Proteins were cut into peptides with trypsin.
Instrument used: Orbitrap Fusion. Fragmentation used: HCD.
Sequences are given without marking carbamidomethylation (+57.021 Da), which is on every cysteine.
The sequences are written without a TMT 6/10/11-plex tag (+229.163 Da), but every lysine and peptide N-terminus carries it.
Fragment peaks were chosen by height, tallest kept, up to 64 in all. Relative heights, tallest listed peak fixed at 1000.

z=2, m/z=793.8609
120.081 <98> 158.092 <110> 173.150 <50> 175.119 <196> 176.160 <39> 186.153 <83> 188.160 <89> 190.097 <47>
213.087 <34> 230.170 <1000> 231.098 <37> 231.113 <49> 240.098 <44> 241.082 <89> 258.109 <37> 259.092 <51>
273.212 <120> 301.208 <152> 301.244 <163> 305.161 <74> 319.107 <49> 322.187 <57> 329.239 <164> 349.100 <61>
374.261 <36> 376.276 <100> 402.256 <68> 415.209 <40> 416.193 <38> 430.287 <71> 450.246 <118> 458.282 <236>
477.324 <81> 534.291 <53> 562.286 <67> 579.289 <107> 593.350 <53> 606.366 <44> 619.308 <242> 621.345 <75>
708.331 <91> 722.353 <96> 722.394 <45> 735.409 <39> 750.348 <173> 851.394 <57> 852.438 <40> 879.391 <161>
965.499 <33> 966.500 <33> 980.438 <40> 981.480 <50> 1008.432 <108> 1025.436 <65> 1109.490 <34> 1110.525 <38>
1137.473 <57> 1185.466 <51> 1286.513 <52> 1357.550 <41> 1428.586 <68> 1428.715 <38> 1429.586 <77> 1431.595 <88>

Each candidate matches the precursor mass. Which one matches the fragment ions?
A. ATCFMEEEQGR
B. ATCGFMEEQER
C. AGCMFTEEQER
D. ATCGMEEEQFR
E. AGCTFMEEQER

Choice D (ATCGMEEEQFR).

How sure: 0.99
Fragment annotation: whole tag (230.17) | b_4 (619.31) | y_1 (175.12) | b_5 (750.35) | b_6 (879.39) | b_1 (301.21) | a_1 (273.21) | y_3 (450.25) | y_1-17 (158.09) | b_7 (1008.43) | y_4 (579.29) | Imm-F (120.08) | a_5 (722.35) | y_5 (708.33) | y_2-17 (305.16) | b_2 (402.26) | b_3 (562.29) | y_8 (1025.44) | internal CGM (349.10) | a_6 (851.39) | y_2 (322.19) | b_8 (1137.47) | a_3 (534.29) | y_10 (1286.51) | y_9 (1185.47) | internal TCG (319.11) | a_7 (980.44) | a_2 (374.26)
Likely co-fragmented peptide: VEYTEEETK [z=2] - y_1 (376.28) | b_2 (458.28) | y_2 (477.32) | y_3 (606.37) | b_3 (621.35) | b_4 (722.39) | y_4 (735.41) | y_6 (965.50)